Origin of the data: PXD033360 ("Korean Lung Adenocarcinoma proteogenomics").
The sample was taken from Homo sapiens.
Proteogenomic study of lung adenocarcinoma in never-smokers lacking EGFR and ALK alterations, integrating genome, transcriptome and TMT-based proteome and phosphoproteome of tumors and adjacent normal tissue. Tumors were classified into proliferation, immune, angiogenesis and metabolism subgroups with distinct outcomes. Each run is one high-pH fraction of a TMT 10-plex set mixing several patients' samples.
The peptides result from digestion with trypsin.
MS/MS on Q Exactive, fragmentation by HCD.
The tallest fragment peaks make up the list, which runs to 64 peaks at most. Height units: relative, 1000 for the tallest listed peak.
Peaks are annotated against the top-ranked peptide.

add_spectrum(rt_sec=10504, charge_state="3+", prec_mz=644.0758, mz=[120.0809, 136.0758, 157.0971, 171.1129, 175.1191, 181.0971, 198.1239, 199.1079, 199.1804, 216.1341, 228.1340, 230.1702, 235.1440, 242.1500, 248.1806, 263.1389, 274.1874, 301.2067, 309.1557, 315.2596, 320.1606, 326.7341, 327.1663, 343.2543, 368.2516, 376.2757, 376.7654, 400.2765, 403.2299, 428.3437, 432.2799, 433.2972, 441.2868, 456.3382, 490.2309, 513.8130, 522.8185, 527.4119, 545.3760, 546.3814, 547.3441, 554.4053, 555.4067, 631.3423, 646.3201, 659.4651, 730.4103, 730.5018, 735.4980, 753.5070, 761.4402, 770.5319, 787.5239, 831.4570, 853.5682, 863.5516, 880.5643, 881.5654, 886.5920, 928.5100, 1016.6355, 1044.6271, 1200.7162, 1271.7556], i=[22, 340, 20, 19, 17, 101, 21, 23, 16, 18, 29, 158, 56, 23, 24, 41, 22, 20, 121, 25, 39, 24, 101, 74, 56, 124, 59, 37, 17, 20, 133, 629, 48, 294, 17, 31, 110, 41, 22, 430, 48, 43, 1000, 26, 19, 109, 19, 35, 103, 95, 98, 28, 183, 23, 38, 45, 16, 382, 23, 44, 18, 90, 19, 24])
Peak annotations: {"376.2757": "y1", "433.2972": "y2", "546.3814": "y3", "659.4651": "y4", "730.5018": "y5", "787.5239": "y6", "886.5920": "y7", "343.2543": "b1", "456.3382": "b2", "555.4067": "b3", "753.5070": "b5", "881.5654": "b6", "1044.6271": "b7", "1200.7162": "b9", "1271.7556": "b10", "735.4980": "b5-H2O", "863.5516": "b6-H2O", "315.2596": "a1", "428.3437": "a2", "527.4119": "a3", "853.5682": "a6", "1016.6355": "a7", "157.0971": "internal VG", "171.1129": "internal IG", "181.0971": "internal PT-H2O", "199.1079": "internal PT", "228.1340": "internal VGA", "235.1440": "internal YV-CO", "242.1500": "internal GAI", "263.1389": "internal YV", "309.1557": "internal PTQ-H2O", "320.1606": "internal YVG", "327.1663": "internal PTQ", "490.2309": "internal PTQY", "646.3201": "internal PTQYVG", "136.0758": "imm(Y)", "230.1702": "tag ion"}
Potential peptides:
1. (+229.16)-LLVPTQYVGAIIGK(+229.16) - 0.99
Mods: a TMT 6/10/11-plex tag on the N-terminus and a TMT 6/10/11-plex tag on K14 | Formula: C86[13C]8H158N18[15N]2O22 | Matched intensity: 82% | Cleavages seen: 12 of 13 | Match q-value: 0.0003 | Protein: Insulin-like growth factor 2 mRNA-binding protein 1 (IGF2BP1, Q9NZI8) | Species: Homo sapiens | Precursor neutral mass: 1929.206 Da | Order taken from the database: P4-T5